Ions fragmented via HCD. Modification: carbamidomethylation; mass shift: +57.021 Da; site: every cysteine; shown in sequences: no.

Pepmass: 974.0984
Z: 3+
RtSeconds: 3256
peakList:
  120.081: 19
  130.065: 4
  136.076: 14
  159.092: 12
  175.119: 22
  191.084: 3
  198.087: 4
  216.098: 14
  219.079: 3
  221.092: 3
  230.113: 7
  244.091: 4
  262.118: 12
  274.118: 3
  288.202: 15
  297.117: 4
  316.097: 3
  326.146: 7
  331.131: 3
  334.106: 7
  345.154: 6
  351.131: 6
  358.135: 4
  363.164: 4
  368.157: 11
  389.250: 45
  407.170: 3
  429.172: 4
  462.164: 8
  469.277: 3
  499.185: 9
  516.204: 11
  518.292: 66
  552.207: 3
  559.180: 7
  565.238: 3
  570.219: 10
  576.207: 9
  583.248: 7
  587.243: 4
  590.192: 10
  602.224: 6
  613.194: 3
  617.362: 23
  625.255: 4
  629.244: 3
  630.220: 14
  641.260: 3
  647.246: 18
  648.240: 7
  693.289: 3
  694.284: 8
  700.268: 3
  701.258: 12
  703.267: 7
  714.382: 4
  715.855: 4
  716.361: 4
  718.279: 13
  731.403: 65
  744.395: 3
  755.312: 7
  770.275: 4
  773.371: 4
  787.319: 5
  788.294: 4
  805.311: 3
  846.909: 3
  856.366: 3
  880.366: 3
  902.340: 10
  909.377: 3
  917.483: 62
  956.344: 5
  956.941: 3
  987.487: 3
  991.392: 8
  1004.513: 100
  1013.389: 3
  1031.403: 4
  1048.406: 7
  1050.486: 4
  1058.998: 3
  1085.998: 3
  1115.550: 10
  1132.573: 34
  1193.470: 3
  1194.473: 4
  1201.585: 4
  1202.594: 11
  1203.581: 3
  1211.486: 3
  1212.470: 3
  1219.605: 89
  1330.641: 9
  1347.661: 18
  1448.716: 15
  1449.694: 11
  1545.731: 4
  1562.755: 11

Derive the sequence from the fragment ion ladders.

The 3+ precursor at m/z 974.0984 corresponds to a neutral mass of 2919.273 Da.

Beginning at water plus a proton (19.018), read the y ions from the C-terminus:
y1 175.119: +156.101 = R
y2 288.202: +113.083 = L/I
y3 389.250: +101.048 = T
y4 518.292: +129.042 = E
y5 617.362: +99.070 = V
y6 731.403: +114.041 = N
y7 917.483: +186.080 = W
y8 1004.513: +87.030 = S
y9 1132.573: +128.060 = Q
y10 1219.605: +87.032 = S
y11 1347.661: +128.056 = Q
y12 1448.716: +101.055 = T
y13 1562.755: +114.039 = N
Beyond the last y ion, up to the whole peptide (MH+): 1357.53 = a gap that this step does not resolve

For the b series, read from the N-terminus and start from a proton (1.007):
b2 219.079: +218.072 = possibly A + M(+15.99), or M + S
b3 334.106: +115.027 = D
b4 462.164: +128.058 = Q
b5 576.207: +114.043 = N
b6 647.246: +71.039 = A
b7 718.279: +71.033 = A
b8 805.311: +87.032 = S
b9 991.392: +186.081 = W
b10 1048.406: +57.014 = G
b11 1211.486: +163.080 = Y

Between the cleavages of b 1211.486 and y 1562.755, by the precursor mass: 147.05 = F

Reading, N- to C-terminus: (218.072 Da)DQNAASWGYFNTQSQSWNVETLR (unresolved stretches are given as masses). L is written for L/I.

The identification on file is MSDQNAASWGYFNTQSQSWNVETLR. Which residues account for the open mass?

MS accounts for the 218.072 gap (calc. 218.073).
Its calculated mass is 2919.288 Da, and the precursor gives 2919.273.

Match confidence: 0.99
Peak labels:
120.081	imm(F)
136.076	imm(Y)
159.092	imm(W)
175.119	y1
191.084	a2
198.087	NT-H2O internal
216.098	NT internal
219.079	b2
221.092	GY internal
230.113	TQ internal
244.091	DQ internal
262.118	FN internal
274.118	SW internal
288.202	y2
316.097	b3-H2O
334.106	b3
345.154	ASW internal
358.135	DQN internal
363.164	FNT internal
368.157	GYF internal
389.250	y3
407.170	WGY internal
429.172	DQNA internal
462.164	b4
518.292	y4
559.180	b5-NH3
576.207	b5
617.362	y5
630.220	b6-NH3
647.246	b6
700.268	b7-H2O
701.258	b7-NH3
714.382	y6-NH3
715.855	y12-H2O^2+
716.361	y12-H2O^2+ iso1
718.279	b7
731.403	y6
773.371	y13-NH3^2+
805.311	b8
917.483	y7
956.941	y16-NH3^2+
987.487	y8-NH3
991.392	b9
1004.513	y8
1048.406	b10
1115.550	y9-NH3
1132.573	y9
1193.470	b11-H2O
1194.473	b11-H2O iso1
1201.585	y10-H2O
1211.486	b11
1219.605	y10
1330.641	y11-NH3
1347.661	y11
1448.716	y12
1545.731	y13-NH3
1562.755	y13